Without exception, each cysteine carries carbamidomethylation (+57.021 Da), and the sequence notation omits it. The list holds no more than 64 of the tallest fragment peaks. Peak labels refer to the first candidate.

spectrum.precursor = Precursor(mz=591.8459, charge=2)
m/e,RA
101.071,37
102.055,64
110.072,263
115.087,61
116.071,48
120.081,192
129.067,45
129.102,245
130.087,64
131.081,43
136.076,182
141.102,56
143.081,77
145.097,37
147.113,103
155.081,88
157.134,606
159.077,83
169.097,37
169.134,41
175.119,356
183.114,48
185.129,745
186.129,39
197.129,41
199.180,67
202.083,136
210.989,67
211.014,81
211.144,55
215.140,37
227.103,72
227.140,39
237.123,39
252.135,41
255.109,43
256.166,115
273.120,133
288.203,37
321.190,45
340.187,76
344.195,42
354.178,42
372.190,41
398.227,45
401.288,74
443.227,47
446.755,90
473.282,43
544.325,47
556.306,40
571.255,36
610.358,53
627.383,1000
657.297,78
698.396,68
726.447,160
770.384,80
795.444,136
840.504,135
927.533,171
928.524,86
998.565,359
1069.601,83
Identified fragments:
102.06 → immonium E
115.09 → int AA-CO
131.08 → int AS-CO
143.08 → int AA
157.13 → a2
159.08 → int AS
169.13 → int VP-CO
175.12 → y1
185.13 → b2
197.13 → int VP
202.08 → int SN
227.10 → int PE
255.11 → int ASN-H2O
256.17 → b3
273.12 → int ASN
288.20 → y2
340.19 → int PEL
372.19 → int ASNV
401.29 → y3
556.31 → b6
610.36 → y5-NH3
627.38 → y5
726.45 → y6
927.53 → y8
998.57 → y9
1069.60 → y10
Assignment: LAASNVPELIR - 99%
Modifications: none; Monoisotopic mass: 1181.6768 Da; Mass error: +0.4 ppm; Bonds covered: 8 of 10; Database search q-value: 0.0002; Source protein: Probable extra-cytoplasmic solute receptor (H16_B0053, Q0K565); Protein's organism: Cupriavidus necator

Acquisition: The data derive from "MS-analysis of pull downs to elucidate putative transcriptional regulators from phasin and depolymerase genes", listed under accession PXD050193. The sample was taken from Cupriavidus necator H16. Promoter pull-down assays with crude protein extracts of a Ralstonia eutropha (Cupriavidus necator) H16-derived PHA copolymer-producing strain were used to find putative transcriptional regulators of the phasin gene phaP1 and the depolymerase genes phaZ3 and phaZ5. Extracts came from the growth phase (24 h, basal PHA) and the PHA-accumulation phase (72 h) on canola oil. Conditions of this sample: strain: Re2058/pCB113 (derived from H16); material: promoter pull-down eluate from crude protein extract; medium: mineral salts medium with canola oil and urea; treatment: promoter DNA pull-down. The proteins underwent trypsin digestion. The instrument in this experiment was Q Exactive HF. The software merged each recognised isotope cluster into one peak at charge 1.